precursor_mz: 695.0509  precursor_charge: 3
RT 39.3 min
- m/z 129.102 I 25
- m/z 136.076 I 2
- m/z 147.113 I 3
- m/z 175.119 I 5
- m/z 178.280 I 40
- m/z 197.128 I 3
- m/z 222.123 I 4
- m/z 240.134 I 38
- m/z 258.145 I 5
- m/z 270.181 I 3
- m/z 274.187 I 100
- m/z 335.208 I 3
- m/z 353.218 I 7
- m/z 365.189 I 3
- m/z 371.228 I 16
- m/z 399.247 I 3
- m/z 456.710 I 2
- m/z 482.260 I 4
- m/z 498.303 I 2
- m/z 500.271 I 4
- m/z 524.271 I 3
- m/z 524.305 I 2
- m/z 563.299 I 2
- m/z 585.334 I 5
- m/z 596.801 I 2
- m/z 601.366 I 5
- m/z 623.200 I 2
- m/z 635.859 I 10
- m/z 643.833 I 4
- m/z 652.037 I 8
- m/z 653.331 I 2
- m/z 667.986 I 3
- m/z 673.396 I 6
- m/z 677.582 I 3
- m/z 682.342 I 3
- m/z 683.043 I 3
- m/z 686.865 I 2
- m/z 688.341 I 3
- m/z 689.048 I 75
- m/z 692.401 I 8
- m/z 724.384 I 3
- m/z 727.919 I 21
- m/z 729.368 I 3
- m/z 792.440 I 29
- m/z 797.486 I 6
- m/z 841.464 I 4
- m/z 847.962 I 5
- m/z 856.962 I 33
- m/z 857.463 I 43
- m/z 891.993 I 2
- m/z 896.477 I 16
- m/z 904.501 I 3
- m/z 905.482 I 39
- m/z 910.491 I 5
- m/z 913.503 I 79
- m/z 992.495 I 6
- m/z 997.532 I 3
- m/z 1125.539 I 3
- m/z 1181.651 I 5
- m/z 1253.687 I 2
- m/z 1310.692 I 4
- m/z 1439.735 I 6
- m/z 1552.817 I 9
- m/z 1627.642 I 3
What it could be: {"EKLEEALTSREPVVIDVR": "near certain"}
PTMs: none | Monoisotopic mass: 2082.1321 Da | Share of listed intensity explained: 77% | Bonds covered: 13 of 17 | From protein: Acetolactate synthase large subunit (ilvB, P37251) | Organism: Bacillus subtilis
Annotated peaks: 175.119 y1 +R, 274.187 y2 +V, 601.366 y5 +VID, 797.486 y7 +PV, 399.247 y7++, 585.334 y10++ +SRE, 635.859 y11++ +T, 692.401 y12++ +L, 727.919 y13++ +A, 792.440 y14++ +E, 856.962 y15++ +E, 913.503 y16++ +L, 652.037 y17+++ +K, 258.145 b2 +EK, 371.228 b3 +L, 500.271 b4 +E, 643.833 b11++, 847.962 b15++, 905.482 b16++ +D, 1253.687 y11-NH3, 904.501 y16-H2O++, 240.134 b2-H2O, 353.218 b3-H2O, 482.260 b4-H2O, 682.342 b6-H2O, 896.477 b8-H2O, 689.048 precursor-H2O+++, 197.128 internal PV, 524.305 internal PVVID, 857.463 y15++ isotope

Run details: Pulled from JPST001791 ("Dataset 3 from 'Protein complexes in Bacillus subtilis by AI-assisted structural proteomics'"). The specimen is from Bacillus subtilis subsp. subtilis str. 168. The sample: strain: 168; material: cells, soluble proteome; treatment: in-cell crosslinking with DSSO; extract: crosslinked peptides enriched by cation exchange and size exclusion chromatography. The digesting enzyme was trypsin. MS used: Orbitrap Fusion Lumos.